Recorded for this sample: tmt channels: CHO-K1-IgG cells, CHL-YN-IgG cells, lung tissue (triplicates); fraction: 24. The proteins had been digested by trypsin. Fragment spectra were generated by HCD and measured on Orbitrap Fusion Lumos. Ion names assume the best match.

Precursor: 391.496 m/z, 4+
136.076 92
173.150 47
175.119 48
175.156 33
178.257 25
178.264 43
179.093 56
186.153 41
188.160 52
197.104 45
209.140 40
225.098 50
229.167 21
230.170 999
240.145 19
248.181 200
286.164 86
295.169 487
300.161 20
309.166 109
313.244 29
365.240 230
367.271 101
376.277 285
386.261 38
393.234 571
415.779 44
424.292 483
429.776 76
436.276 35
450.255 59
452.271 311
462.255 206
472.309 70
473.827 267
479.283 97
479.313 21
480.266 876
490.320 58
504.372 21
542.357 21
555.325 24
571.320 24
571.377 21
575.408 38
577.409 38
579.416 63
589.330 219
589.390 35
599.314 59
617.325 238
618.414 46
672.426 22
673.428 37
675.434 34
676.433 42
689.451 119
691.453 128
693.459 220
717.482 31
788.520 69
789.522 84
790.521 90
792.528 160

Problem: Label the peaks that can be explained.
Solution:
376.277  y1 +K(tmt)
367.271  y2^2 +K(tmt)
424.292  y3^2 +N
473.827  y4^2 +V
542.357  y5^2 +H
393.234  b1 +(tmt)-Y
480.266  b2 +S
617.325  b3 +H
309.166  b3^2
415.779  y3-NH3^2
462.255  b2-H2O
599.314  b3-H2O
300.161  b3-H2O^2
365.240  a1
452.271  a2
589.330  a3
197.104  internal SH-CO
225.098  internal SH
472.309  internal NK(tmt)
571.377  internal VNK(tmt)
136.076  Y immonium
230.170  intact tag

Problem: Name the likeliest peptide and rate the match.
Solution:
- (tmt)-YSHVNK(tmt)K(tmt): almost certain

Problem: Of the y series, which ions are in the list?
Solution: y1, y2, y3, y4 and y5.

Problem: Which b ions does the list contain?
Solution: b1, b2 and b3.